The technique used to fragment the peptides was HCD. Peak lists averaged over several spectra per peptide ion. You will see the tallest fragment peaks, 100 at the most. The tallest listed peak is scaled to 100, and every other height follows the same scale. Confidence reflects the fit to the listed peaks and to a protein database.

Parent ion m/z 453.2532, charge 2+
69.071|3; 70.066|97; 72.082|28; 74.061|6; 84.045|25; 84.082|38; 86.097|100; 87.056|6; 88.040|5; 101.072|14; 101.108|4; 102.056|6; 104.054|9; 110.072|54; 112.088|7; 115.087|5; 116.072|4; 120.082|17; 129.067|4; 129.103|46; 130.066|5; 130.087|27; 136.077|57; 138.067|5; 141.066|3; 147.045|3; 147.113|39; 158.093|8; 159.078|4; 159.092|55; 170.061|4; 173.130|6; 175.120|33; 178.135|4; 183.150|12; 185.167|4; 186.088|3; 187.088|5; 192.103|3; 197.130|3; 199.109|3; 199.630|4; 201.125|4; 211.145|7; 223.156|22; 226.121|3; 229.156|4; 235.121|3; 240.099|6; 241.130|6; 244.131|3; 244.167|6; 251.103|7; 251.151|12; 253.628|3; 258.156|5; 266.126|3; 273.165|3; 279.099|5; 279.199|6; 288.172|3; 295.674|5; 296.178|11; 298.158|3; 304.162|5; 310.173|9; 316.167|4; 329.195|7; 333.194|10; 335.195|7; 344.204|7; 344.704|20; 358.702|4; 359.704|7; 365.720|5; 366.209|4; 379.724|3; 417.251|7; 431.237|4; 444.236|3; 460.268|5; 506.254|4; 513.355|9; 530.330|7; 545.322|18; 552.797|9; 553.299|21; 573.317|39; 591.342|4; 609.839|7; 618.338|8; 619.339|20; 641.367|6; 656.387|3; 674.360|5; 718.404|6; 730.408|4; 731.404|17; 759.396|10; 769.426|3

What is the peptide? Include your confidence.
{"TRAPFWK": "fairly confident, 95%"}

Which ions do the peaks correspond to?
[(147.113, "y(1) +K"), (333.194, "y(2) +W"), (258.156, "b(2) +TR"), (329.195, "b(3) +A"), (573.317, "b(5) +PF"), (759.396, "b(6) +W"), (129.103, "y(1)-H2O"), (130.087, "y(1)-NH3"), (316.167, "y(2)-NH3"), (241.130, "b(2)-NH3"), (74.061, "a(1)"), (545.322, "a(5)"), (731.404, "a(6)"), (70.066, "P immonium"), (84.082, "K-NH3 immonium"), (101.108, "K immonium"), (112.088, "R-NH3 immonium"), (120.082, "F immonium"), (159.092, "W immonium")]

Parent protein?
Molybdopterin synthase catalytic subunit (moaE, P30749), residues 120 to 126.

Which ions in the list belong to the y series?
y1 and y2.

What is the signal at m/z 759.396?
That peak, m/z 759.396, is b(6): the first 6 residues (TRAPFW), charge 1+.